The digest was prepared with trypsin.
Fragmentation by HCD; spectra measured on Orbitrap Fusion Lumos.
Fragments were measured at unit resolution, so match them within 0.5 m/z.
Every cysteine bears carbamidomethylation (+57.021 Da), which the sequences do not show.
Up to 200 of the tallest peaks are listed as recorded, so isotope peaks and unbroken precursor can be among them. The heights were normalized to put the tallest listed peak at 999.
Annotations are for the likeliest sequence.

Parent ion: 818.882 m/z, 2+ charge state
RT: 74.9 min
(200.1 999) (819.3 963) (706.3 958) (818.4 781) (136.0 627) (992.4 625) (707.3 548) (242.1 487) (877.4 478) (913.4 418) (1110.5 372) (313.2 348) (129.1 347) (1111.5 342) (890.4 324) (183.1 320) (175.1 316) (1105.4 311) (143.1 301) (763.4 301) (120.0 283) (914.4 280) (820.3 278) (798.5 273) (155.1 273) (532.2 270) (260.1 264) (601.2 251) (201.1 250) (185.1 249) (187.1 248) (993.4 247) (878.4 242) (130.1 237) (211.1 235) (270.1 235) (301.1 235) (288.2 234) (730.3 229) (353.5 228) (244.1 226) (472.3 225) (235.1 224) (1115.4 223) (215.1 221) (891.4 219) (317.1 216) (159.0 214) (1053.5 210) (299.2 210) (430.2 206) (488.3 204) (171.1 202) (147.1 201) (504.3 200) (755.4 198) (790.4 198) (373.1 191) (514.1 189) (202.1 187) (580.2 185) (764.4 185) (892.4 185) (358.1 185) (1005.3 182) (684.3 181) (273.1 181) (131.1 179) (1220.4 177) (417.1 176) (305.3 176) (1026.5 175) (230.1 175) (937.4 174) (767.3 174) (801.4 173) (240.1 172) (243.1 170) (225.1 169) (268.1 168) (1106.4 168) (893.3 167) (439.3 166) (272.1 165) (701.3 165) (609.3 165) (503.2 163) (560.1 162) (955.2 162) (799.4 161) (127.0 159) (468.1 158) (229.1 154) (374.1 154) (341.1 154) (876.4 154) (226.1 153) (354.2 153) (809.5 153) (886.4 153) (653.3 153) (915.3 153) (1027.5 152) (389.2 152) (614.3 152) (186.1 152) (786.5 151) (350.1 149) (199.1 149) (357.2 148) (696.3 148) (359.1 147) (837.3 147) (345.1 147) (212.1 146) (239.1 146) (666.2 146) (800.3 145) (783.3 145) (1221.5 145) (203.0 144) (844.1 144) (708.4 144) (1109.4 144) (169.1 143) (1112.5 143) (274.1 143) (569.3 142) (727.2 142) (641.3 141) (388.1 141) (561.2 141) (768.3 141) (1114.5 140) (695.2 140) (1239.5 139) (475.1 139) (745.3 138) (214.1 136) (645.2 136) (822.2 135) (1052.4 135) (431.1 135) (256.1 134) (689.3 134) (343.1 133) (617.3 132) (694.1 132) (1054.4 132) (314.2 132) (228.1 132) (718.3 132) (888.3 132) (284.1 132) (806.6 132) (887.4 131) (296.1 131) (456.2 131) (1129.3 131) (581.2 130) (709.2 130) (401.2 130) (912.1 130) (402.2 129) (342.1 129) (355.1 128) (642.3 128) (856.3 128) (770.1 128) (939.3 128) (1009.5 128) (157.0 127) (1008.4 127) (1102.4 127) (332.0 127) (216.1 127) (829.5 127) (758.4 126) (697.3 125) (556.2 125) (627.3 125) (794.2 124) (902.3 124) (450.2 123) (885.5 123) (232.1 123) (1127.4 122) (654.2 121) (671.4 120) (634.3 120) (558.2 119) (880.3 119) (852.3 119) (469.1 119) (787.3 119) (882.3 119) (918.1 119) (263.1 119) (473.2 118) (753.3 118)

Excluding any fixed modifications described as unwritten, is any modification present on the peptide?
Yep: oxidation on M4.

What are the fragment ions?
992.4,y8
242.1,a3
877.4,y7
175.1,y1
1105.4,y9
120.0,immonium F
155.1,b2
532.2,b5
601.2,y5
993.4,y8+i
878.4,y7+i
270.1,b3
288.2,y2
730.3,y6
488.3,y4
514.1,b5-H2O
417.1,b4 or y3
1106.4,y9+i
127.0,a2
389.2,a4
645.2,b6
617.3,a6
627.3,b6-H2O

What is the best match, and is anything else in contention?
GPDM[+15.9949]DIDFEIAEIR
ID confidence: confident

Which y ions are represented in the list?
y1, y2, y4, y5, y6, y7, y8 and y9.

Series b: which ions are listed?
b2, b3, b5 and b6.

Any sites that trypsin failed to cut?
Missed sites: 0.